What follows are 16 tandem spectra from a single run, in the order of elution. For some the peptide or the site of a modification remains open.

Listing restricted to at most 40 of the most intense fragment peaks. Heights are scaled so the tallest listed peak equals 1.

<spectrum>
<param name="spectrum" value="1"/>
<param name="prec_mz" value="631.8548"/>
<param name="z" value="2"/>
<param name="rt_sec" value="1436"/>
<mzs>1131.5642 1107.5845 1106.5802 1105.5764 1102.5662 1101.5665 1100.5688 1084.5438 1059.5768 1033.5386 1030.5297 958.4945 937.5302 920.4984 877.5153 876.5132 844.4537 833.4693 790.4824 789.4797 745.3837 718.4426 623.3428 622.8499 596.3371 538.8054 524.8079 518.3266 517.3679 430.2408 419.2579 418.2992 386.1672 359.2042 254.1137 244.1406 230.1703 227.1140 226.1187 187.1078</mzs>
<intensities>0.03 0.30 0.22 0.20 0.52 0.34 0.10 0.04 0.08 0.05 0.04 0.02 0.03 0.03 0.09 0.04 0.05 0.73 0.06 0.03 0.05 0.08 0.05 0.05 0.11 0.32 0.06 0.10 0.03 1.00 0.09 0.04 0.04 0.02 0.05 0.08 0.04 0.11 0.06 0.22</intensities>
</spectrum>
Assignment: [TMTpro]-NVLSDSRPA (very high, 99%)
PTMs: a TMTpro tag on the N-terminus; Bonds covered: 6 of 8; From protein: Coronin-1B (Coro1b, Q9WUM3); Residues: 410-418; Neutral mass: 1261.695 Da
Labelled peaks:
- y2, 187.1078
- internal SR, 244.1406
- b1, 419.2579
- y4, 430.2408
- b2, 518.3266
- b7^2+, 538.8054
- precursor-H2O^2+, 622.8499
- precursor-NH3^2+, 623.3428
- b4, 718.4426
- y7, 745.3837
- b5, 833.4693
- y8, 844.4537
- b6, 920.4984
- b7-NH3, 1059.5768

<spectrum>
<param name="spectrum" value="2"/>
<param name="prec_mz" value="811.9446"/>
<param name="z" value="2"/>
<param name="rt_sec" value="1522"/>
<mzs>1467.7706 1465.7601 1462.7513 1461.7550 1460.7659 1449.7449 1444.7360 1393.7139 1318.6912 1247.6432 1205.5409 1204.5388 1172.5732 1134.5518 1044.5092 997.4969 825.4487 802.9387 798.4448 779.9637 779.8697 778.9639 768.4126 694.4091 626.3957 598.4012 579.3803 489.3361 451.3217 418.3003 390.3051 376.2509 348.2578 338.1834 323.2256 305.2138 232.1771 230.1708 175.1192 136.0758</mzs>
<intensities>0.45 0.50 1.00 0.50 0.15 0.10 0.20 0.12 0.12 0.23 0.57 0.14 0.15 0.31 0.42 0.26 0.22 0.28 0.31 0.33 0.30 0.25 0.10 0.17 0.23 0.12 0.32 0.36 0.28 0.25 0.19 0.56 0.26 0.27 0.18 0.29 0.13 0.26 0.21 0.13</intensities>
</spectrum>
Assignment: [TMTpro]-ALHGDMDQK[TMTpro] (very high, 99%)
PTMs: a TMTpro tag on the N-terminus and a TMTpro tag on K9; Bonds covered: 7 of 8; From protein: Eukaryotic initiation factor 4A-II (Eif4a2, P10630); Residues: 302-310; Neutral mass: 1621.875 Da
Labelled peaks:
- whole tag, 305.2138
- a1, 348.2578
- b1, 376.2509
- y1, 451.3217
- b2, 489.3361
- y2, 579.3803
- a3, 598.4012
- b3, 626.3957
- y3, 694.4091
- b5, 798.4448
- precursor-H2O^2+, 802.9387
- y4, 825.4487
- y6, 997.4969
- b7, 1044.5092
- y7, 1134.5518
- b8, 1172.5732
- y8, 1247.6432

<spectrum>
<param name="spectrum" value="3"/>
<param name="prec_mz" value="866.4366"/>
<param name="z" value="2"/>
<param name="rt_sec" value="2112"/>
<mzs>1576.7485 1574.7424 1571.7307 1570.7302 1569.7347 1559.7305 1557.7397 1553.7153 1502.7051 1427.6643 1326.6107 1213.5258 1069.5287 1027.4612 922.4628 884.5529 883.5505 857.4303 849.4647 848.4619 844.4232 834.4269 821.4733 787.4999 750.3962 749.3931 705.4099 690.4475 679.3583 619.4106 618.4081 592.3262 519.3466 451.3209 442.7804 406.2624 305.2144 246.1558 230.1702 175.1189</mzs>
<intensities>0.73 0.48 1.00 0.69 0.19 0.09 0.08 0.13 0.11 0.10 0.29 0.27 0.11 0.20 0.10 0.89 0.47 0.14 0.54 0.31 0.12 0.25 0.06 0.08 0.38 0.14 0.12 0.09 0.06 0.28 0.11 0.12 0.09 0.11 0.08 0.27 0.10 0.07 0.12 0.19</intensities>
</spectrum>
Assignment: [TMTpro]-TLGEC[Carbamidomethyl]GFTSQTAR (very high, 99%)
PTMs: a TMTpro tag on the N-terminus and carbamidomethylation on C5; Bonds covered: 7 of 12; From protein: Elongin-B (Elob, P62869); Residues: 56-68; Neutral mass: 1730.859 Da
Labelled peaks:
- y1, 175.1189
- y2, 246.1558
- whole tag, 305.2144
- b1, 406.2624
- b2, 519.3466
- b4, 705.4099
- precursor-H2O^2+, 857.4303
- b6, 922.4628
- y9, 1027.4612
- b7, 1069.5287
- y11, 1213.5258
- y12, 1326.6107
- b12, 1557.7397

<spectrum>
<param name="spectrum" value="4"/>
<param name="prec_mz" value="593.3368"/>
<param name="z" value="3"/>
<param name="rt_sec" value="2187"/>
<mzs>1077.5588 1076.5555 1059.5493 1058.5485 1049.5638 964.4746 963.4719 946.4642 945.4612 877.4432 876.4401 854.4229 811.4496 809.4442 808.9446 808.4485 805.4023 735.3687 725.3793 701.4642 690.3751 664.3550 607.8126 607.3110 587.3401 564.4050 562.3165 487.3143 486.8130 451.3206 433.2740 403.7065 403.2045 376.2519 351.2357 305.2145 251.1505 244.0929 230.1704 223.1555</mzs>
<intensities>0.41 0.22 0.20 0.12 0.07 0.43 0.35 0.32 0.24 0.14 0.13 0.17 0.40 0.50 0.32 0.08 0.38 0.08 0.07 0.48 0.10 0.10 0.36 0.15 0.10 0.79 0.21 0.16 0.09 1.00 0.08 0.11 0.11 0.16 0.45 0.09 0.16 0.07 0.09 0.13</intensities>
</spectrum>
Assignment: [TMTpro]-AGEQDASIHLK[TMTpro] picked at isotope +1 (high, 90%)
PTMs: a TMTpro tag on the N-terminus and a TMTpro tag on K11; Bonds covered: 10 of 10; From protein: Neural cell adhesion molecule 1 (Ncam1, P13595); Residues: 294-304; Neutral mass: 1776.989 Da (M+1 peak)
Labelled peaks:
- internal IH-CO, 223.1555
- internal QD, 244.0929
- internal IH, 251.1505
- whole tag, 305.2145
- y3^2+, 351.2357
- b1, 376.2519
- b2, 433.2740
- y1, 451.3206
- y6^2+, 486.8130
- y6^2+ M+1, 487.3143
- b3, 562.3165
- y2, 564.4050
- b9^2+, 607.3110
- b9^2+ M+1, 607.8126
- b4, 690.3751
- y3, 701.4642
- b5, 805.4023
- b6, 876.4401
- b6 M+1, 877.4432
- b7-H2O, 945.4612
- b7-H2O M+1, 946.4642
- b7, 963.4719
- b7 M+1, 964.4746
- b8-H2O, 1058.5485
- b8-H2O M+1, 1059.5493
- b8, 1076.5555
- b8 M+1, 1077.5588

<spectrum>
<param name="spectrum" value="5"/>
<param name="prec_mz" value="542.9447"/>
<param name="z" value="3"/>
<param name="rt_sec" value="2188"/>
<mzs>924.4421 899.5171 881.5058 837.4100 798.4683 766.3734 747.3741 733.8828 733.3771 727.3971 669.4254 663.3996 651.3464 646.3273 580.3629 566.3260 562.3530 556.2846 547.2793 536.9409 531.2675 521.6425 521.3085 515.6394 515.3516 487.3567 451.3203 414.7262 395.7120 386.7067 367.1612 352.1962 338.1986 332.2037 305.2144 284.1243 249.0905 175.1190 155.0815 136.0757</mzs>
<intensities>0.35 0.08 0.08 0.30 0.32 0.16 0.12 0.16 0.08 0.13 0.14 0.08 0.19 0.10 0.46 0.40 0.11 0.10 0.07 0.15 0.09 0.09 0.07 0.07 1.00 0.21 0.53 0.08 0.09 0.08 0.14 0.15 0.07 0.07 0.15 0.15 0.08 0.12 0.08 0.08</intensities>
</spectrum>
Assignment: [TMTpro]-FNHSADFETVR (very high, 99%)
PTMs: a TMTpro tag on the N-terminus; Bonds covered: 6 of 10; Neutral mass: 1625.812 Da
Labelled peaks:
- y1, 175.1190
- whole tag, 305.2144
- b3^2+, 352.1962
- b4-H2O^2+, 386.7067
- b4^2+, 395.7120
- precursor-H2O^3+, 536.9409
- b2, 566.3260
- y5, 651.3464
- y6, 766.3734
- y7, 837.4100
- y8, 924.4421

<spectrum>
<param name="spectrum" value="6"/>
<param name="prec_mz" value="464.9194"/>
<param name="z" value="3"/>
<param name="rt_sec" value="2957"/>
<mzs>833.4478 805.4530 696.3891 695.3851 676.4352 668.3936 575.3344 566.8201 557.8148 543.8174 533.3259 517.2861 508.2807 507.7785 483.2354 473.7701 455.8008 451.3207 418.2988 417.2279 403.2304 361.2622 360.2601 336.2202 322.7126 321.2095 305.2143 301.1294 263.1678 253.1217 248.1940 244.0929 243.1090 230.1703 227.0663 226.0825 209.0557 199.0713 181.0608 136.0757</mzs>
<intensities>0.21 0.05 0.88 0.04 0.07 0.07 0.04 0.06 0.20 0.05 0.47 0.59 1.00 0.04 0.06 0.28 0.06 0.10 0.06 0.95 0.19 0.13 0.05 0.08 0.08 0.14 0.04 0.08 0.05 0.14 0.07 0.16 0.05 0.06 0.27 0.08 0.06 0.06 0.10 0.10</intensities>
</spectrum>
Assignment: [TMTpro]-LDYHISVQN (very high, 99%)
PTMs: a TMTpro tag on the N-terminus; Bonds covered: 7 of 8; From protein: ATP synthase peripheral stalk subunit b, mitochondrial (Atp5pb, Q9CQQ7); Residues: 197-205; Neutral mass: 1391.736 Da
Labelled peaks:
- imm. Y, 136.0757
- y2-H2O, 243.1090
- y2-NH3, 244.0929
- internal YH, 301.1294
- whole tag, 305.2143
- b4^2+, 417.2279
- b1, 418.2988
- b5^2+, 473.7701
- b6-H2O^2+, 508.2807
- b6^2+, 517.2861
- b2, 533.3259
- b7-H2O^2+, 557.8148
- b7^2+, 566.8201
- a3, 668.3936
- b3, 696.3891
- a4, 805.4530
- b4, 833.4478

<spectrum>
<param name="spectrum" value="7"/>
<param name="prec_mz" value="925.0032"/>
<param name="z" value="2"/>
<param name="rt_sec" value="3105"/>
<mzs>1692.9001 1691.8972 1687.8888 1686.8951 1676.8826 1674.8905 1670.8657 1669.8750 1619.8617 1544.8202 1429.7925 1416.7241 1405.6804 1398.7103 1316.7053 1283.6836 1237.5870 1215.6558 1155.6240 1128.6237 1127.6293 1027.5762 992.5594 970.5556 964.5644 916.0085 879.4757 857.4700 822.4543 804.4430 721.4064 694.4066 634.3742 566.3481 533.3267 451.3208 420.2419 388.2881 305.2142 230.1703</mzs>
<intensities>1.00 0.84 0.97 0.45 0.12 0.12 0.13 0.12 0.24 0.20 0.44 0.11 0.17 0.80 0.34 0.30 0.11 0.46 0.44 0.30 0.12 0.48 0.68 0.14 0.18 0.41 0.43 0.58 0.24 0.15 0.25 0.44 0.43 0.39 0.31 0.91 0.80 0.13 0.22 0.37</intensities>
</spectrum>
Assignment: [TMTpro]-DLTSTGLYQDK[TMTpro] (high, 90%)
PTMs: a TMTpro tag on the N-terminus and a TMTpro tag on K11; Bonds covered: 10 of 10; From protein: Microtubule-associated protein 1B (Map1b, P14873); Residues: 1442-1452; Neutral mass: 1847.992 Da
Labelled peaks:
- whole tag, 305.2142
- b1, 420.2419
- y1, 451.3208
- b2, 533.3267
- y2, 566.3481
- b3, 634.3742
- y3, 694.4066
- b4, 721.4064
- b5-H2O, 804.4430
- b5, 822.4543
- y4, 857.4700
- b6, 879.4757
- precursor-H2O^2+, 916.0085
- a7, 964.5644
- y5, 970.5556
- b7, 992.5594
- y6, 1027.5762
- a8, 1127.6293
- y7, 1128.6237
- b8, 1155.6240
- y8, 1215.6558
- b9, 1283.6836
- y9, 1316.7053
- b10, 1398.7103
- y10, 1429.7925

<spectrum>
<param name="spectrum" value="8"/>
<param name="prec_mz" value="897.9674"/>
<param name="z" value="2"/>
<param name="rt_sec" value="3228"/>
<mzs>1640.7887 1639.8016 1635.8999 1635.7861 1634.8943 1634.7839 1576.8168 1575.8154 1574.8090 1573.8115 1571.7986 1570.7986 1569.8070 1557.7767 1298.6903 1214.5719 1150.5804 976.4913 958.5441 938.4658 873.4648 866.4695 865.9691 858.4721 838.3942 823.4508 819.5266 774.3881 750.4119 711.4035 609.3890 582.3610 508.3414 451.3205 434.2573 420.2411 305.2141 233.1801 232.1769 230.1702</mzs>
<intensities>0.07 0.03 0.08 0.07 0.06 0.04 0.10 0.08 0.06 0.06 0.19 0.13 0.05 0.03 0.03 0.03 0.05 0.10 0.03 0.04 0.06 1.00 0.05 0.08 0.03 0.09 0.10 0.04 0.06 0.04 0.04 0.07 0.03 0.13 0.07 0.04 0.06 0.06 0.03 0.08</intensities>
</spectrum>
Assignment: [TMTpro]-EM[Oxidation]EQVFEMK[TMTpro] (high, 90%)
PTMs: a TMTpro tag on the N-terminus, oxidation on M2 and a TMTpro tag on K9; Bonds covered: 6 of 8; From protein: Septin-7 (Septin7, O55131); Residues: 355-363; Neutral mass: 1793.920 Da
Labelled peaks:
- whole tag, 305.2141
- b1, 434.2573
- y1, 451.3205
- y2, 582.3610
- y3, 711.4035
- b4, 838.3942
- y4, 858.4721
- precursor-CH4SO^2+, 865.9691
- b5-CH4SO, 873.4648

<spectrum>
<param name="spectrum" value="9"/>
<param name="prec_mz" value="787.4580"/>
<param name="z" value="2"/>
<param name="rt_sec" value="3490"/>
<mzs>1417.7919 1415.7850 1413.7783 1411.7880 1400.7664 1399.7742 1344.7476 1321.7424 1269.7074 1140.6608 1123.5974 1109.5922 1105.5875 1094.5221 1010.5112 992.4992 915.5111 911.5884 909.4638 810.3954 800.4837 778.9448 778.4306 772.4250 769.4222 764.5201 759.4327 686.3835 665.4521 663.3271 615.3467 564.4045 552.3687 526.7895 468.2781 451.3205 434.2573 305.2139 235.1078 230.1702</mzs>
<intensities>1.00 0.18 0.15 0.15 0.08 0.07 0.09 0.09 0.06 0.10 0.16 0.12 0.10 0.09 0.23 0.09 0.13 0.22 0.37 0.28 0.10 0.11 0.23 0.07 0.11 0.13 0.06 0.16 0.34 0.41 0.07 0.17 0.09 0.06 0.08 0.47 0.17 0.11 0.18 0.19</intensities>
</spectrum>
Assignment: [TMTpro]-ENDFVTLK[TMTpro] (moderate, 75%); [TMTpro]-ENDFVTIK[TMTpro] (very low, 25%)
The sequence fits with Ile and with Leu.
Neutral mass: 1572.901 Da
Labelled peaks, assuming the first:
- whole tag, 305.2139
- b1, 434.2573
- y1, 451.3205
- y2, 564.4045
- b3, 663.3271
- y3, 665.4521
- y4, 764.5201
- precursor-NH3^2+, 778.9448
- b4, 810.3954
- b5, 909.4638
- y5, 911.5884
- b6-H2O, 992.4992
- b6, 1010.5112
- b7-H2O, 1105.5875
- b7, 1123.5974
- y7, 1140.6608

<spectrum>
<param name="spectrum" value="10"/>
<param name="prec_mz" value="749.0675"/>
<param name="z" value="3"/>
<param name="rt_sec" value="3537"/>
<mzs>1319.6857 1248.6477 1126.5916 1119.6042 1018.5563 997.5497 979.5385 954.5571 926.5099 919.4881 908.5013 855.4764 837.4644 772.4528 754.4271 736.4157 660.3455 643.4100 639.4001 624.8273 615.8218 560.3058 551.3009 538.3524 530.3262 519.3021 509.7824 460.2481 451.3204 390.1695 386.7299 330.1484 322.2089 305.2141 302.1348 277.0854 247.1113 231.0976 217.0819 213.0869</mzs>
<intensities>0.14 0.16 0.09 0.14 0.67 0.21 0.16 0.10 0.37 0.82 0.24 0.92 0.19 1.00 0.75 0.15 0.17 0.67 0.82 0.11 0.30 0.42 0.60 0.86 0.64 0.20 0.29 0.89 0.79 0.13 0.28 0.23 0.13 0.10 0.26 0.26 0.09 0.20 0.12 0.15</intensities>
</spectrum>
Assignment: [TMTpro]-PQLEM[Oxidation]VTEAATDTSK[TMTpro] (very high, 99%)
PTMs: a TMTpro tag on the N-terminus, oxidation on M5 and a TMTpro tag on K15; Bonds covered: 13 of 14; From protein: Lon protease homolog, mitochondrial (Lonp1, Q8CGK3); Residues: 243-257; Neutral mass: 2244.181 Da
Labelled peaks:
- internal TE-H2O, 213.0869
- internal TD, 217.0819
- internal TE, 231.0976
- internal M[Oxidation]V, 247.1113
- internal EM[Oxidation], 277.0854
- internal TEA, 302.1348
- whole tag, 305.2141
- internal LEM[Oxidation], 390.1695
- y1, 451.3204
- b2, 530.3262
- y2, 538.3524
- y3, 639.4001
- b3, 643.4100
- y4-H2O, 736.4157
- y4, 754.4271
- b4, 772.4528
- y5-H2O, 837.4644
- y5, 855.4764
- y6-H2O, 908.5013
- b5, 919.4881
- y6, 926.5099
- b6-CH4SO, 954.5571
- y7-H2O, 979.5385
- y7, 997.5497
- b6, 1018.5563
- b7, 1119.6042
- y8, 1126.5916
- b8, 1248.6477
- b9, 1319.6857

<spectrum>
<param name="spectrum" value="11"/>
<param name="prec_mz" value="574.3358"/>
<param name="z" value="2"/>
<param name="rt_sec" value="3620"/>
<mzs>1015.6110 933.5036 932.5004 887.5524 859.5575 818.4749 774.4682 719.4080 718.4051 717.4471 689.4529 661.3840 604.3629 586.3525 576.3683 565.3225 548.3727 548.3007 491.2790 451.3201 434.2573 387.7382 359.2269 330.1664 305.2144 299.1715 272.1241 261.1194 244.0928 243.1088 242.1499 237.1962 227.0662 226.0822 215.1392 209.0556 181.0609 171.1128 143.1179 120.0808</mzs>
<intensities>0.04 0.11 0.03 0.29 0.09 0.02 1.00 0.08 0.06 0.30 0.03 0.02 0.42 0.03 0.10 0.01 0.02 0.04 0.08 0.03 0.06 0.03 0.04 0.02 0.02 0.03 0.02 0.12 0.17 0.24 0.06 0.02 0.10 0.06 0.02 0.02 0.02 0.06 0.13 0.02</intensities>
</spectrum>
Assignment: [TMTpro]-EGLLGLQN (very high, 99%)
PTMs: a TMTpro tag on the N-terminus; Bonds covered: 7 of 7; Neutral mass: 1146.657 Da
Labelled peaks:
- internal GL-CO, 143.1179
- internal GL, 171.1128
- internal LQ, 242.1499
- y2-H2O, 243.1088
- y2-NH3, 244.0928
- y2, 261.1194
- internal GLQ, 299.1715
- whole tag, 305.2144
- b1, 434.2573
- b2, 491.2790
- a3, 576.3683
- b3-H2O, 586.3525
- b3, 604.3629
- a4, 689.4529
- b4, 717.4471
- b5, 774.4682
- a6, 859.5575
- b6, 887.5524
- b7, 1015.6110

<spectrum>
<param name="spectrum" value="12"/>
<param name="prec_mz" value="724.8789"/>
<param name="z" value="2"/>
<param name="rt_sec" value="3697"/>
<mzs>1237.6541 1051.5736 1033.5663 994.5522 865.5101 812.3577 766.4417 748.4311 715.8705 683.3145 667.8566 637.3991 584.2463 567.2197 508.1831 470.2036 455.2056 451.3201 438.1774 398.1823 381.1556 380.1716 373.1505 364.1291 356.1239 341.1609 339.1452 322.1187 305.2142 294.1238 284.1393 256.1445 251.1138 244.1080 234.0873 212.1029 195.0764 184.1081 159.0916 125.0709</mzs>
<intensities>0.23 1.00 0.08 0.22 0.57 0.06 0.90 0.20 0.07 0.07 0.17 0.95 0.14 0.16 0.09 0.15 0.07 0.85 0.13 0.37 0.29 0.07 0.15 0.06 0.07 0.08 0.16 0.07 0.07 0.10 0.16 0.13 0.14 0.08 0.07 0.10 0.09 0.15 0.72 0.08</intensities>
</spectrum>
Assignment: NPWGEVEWK[TMTpro] (very high, 99%)
PTMs: a TMTpro tag on K9; Bonds covered: 8 of 8; From protein: Calpain-1 catalytic subunit (Capn1, O35350); Residues: 296-304; Neutral mass: 1447.743 Da
Labelled peaks:
- imm. W, 159.0916
- a2, 184.1081
- b2-NH3, 195.0764
- b2, 212.1029
- internal WG, 244.1080
- internal PW-CO, 256.1445
- internal PW, 284.1393
- whole tag, 305.2142
- internal PWG, 341.1609
- internal WGE, 373.1505
- b3-H2O, 380.1716
- b3-NH3, 381.1556
- b3, 398.1823
- b4-NH3, 438.1774
- y1, 451.3201
- b4, 455.2056
- internal PWGE, 470.2036
- b5-NH3, 567.2197
- b5, 584.2463
- y2, 637.3991
- y8^2+, 667.8566
- b6, 683.3145
- precursor-H2O^2+, 715.8705
- y3-H2O, 748.4311
- y3, 766.4417
- b7, 812.3577
- y4, 865.5101
- y5, 994.5522
- y6-H2O, 1033.5663
- y6, 1051.5736
- y7, 1237.6541

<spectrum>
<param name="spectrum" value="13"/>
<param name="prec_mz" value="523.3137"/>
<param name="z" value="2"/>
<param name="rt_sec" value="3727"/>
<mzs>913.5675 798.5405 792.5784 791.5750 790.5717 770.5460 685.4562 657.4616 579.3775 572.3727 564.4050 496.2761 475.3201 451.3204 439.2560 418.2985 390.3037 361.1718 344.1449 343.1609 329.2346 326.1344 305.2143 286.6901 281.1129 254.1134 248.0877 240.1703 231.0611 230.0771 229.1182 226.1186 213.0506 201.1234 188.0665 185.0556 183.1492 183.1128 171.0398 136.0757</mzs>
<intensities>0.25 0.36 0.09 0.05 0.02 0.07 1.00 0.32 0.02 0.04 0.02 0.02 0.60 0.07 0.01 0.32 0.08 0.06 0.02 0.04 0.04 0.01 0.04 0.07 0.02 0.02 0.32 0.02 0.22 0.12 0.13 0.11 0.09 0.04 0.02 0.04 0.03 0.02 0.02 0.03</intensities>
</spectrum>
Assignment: [TMTpro]-IGPILDN (very high, 99%)
PTMs: a TMTpro tag on the N-terminus; Bonds covered: 6 of 6; From protein: Serine/threonine-protein phosphatase 2A 65 kDa regulatory subunit A alpha isoform (Ppp2r1a, Q76MZ3); Residues: 547-553; Neutral mass: 1044.613 Da
Labelled peaks:
- internal LD-CO, 201.1234
- internal LD, 229.1182
- y2-H2O, 230.0771
- y2-NH3, 231.0611
- y2, 248.0877
- whole tag, 305.2143
- y3-H2O, 343.1609
- y3-NH3, 344.1449
- y3, 361.1718
- a1, 390.3037
- b1, 418.2985
- internal PILD, 439.2560
- b2, 475.3201
- b3, 572.3727
- a4, 657.4616
- b4, 685.4562
- a5, 770.5460
- b5, 798.5405
- b6, 913.5675

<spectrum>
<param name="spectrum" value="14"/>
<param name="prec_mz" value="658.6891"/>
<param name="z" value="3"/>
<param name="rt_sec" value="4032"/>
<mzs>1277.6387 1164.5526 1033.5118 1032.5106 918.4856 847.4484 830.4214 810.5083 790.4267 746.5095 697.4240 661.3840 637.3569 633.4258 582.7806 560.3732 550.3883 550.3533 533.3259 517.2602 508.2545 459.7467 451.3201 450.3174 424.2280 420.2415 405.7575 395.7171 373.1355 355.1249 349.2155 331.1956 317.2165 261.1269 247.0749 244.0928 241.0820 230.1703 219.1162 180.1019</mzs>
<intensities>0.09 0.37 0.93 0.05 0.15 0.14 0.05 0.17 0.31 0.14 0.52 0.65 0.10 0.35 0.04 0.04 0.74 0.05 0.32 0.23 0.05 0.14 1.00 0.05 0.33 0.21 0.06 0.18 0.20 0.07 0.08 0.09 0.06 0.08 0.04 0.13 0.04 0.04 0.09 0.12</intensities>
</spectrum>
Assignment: [TMTpro]-DIQEGADMLM[Oxidation]VK[TMTpro] (very high, 99%)
PTMs: a TMTpro tag on the N-terminus, oxidation on M10 and a TMTpro tag on K12; Bonds covered: 11 of 11; From protein: Delta-aminolevulinic acid dehydratase (Alad, P10518); Residues: 241-252; Neutral mass: 1973.045 Da
Labelled peaks:
- internal GAD, 244.0928
- internal DM, 247.0749
- internal LM[Oxidation], 261.1269
- y3-CH4SO^2+, 317.2165
- y3^2+, 349.2155
- internal EGAD, 373.1355
- y4^2+, 405.7575
- b1, 420.2415
- y1, 451.3201
- b2, 533.3259
- y2, 550.3883
- y3-CH4SO, 633.4258
- precursor-CH4SO^3+, 637.3569
- b3, 661.3840
- y3, 697.4240
- y4-CH4SO, 746.5095
- b4, 790.4267
- y4, 810.5083
- b5-NH3, 830.4214
- b5, 847.4484
- b6, 918.4856
- b7, 1033.5118
- b8, 1164.5526
- b9, 1277.6387

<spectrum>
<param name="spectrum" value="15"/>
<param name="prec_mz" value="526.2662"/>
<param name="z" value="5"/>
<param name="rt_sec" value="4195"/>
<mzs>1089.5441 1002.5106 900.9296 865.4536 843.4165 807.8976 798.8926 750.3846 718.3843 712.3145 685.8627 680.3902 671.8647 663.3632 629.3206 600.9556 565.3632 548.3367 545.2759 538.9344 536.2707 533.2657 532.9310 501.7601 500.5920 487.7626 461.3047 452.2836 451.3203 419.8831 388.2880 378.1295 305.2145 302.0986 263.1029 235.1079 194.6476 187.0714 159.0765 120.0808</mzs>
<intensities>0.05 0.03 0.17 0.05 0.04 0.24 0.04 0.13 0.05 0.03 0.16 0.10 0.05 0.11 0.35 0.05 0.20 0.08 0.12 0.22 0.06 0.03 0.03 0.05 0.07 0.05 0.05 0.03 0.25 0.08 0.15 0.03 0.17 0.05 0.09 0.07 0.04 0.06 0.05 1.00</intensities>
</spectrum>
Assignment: [TMTpro]-FHEFHSPALEDADFDNK[TMTpro] (very high, 99%)
PTMs: a TMTpro tag on the N-terminus and a TMTpro tag on K17; Bonds covered: 14 of 16; Neutral mass: 2626.295 Da
Labelled peaks:
- imm. F, 120.0808
- internal DA-CO, 159.0765
- internal DA, 187.0714
- internal DF-CO, 235.1079
- internal DF, 263.1029
- internal DAD, 302.0986
- whole tag, 305.2145
- internal DFD, 378.1295
- b8^3+, 419.8831
- y1, 451.3203
- b1, 452.2836
- b10^3+, 500.5920
- b5^2+, 501.7601
- b6-H2O^2+, 536.2707
- b11^3+, 538.9344
- b6^2+, 545.2759
- y2-NH3, 548.3367
- y2, 565.3632
- b13^3+, 600.9556
- b8^2+, 629.3206
- y3-NH3, 663.3632
- y3, 680.3902
- b9^2+, 685.8627
- b3, 718.3843
- b10^2+, 750.3846
- b11-H2O^2+, 798.8926
- b11^2+, 807.8976
- b12^2+, 843.4165
- b4, 865.4536
- b13^2+, 900.9296
- b5, 1002.5106
- b6, 1089.5441

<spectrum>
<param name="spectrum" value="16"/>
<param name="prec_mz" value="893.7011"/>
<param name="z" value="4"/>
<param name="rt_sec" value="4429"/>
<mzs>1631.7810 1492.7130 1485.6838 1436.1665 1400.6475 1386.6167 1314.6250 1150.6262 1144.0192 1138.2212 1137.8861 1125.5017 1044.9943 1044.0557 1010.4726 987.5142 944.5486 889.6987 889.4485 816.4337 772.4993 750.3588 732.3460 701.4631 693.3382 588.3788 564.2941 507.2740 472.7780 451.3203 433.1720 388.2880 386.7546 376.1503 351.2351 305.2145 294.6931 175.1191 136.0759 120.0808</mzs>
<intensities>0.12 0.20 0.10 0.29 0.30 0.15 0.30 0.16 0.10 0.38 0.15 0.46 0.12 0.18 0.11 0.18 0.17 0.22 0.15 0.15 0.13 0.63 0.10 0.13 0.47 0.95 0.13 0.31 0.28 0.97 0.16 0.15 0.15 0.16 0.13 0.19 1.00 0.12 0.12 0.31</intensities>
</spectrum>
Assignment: [TMTpro]-SDGEGPYDFGGVLTNSNRDIIN[Deamidated]GDAIHK[TMTpro] picked at isotope +1 (low, 60%); [TMTpro]-SDGEGPYDFGGVLTNSN[Deamidated]RDIINGDAIHK[TMTpro] picked at isotope +1 (very low, 15%); [TMTpro]-SDGEGPYDFGGVLTN[Deamidated]SNRDIINGDAIHK[TMTpro] picked at isotope +1 (very low, 15%)
From protein: Protein SCAI (Scai, Q8C8N2); Residues: 378-405; Neutral mass: 3570.775 Da (M+1 peak)
Labelled peaks, assuming the first:
- imm. F, 120.0808
- imm. Y, 136.0759
- y2^2+, 294.6931
- whole tag, 305.2145
- y3^2+, 351.2351
- internal PYD, 376.1503
- y4^2+, 386.7546
- internal GPYD, 433.1720
- y1, 451.3203
- y6^2+, 472.7780
- b2, 507.2740
- b3, 564.2941
- y2, 588.3788
- b4, 693.3382
- y3, 701.4631
- b5-H2O, 732.3460
- b5, 750.3588
- y4, 772.4993
- y6, 944.5486
- b7, 1010.4726
- b8, 1125.5017
- b11, 1386.6167
- b12, 1485.6838

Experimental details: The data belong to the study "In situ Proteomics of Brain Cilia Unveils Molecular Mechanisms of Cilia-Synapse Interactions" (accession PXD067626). Sample origin: Mus musculus. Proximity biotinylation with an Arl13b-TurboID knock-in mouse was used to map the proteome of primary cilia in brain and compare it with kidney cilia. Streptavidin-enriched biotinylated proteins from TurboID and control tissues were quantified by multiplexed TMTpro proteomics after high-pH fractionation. The sample: extract: streptavidin-enriched biotinylated proteins; fraction: fraction 5. enzyme=trypsin. MS2 fragmentation method: HCD.